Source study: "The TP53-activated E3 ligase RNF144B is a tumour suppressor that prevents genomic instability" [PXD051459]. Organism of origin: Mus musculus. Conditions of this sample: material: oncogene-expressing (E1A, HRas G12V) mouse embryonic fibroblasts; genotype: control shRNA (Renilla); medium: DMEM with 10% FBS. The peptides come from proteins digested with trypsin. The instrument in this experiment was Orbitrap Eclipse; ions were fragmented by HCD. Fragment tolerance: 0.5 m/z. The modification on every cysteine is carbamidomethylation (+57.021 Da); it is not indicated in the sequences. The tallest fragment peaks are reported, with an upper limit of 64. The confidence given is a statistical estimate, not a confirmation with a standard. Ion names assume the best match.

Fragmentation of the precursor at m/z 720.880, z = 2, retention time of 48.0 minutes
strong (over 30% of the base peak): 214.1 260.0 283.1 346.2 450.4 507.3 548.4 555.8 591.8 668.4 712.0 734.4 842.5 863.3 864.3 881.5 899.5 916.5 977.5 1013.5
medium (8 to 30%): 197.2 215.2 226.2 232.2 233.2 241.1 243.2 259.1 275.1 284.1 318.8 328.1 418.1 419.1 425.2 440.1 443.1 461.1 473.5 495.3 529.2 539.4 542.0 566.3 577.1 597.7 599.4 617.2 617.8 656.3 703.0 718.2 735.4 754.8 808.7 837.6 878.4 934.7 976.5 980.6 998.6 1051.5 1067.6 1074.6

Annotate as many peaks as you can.
y5: 617.2
y7 +PK: 842.5
y8 +G: 899.5
y8++: 450.4
y9 +V: 998.6
y10++ +P: 548.4
y11++ +S: 591.8
b2 +(ac)-SE: 259.1
b3 +S: 346.2
b4 +P: 443.1
y9-H2O: 980.6
b2-H2O: 241.1
b3-H2O: 328.1
b4-H2O: 425.2
b6 or y5-H2O: 599.4
p-H2O++: 712.0

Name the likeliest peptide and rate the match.
1. (ac)-SESPVGPKPTMLR 99%

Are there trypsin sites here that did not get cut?
None.

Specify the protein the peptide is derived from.
Tensin-3 (Tns3, Q5SSZ5), residues 892 to 904.

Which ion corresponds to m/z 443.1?
You are looking at b4 at m/z 443.1, which corresponds to the first 4 residues (SESP), charge 1+.

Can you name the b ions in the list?
b2, b3 and b4.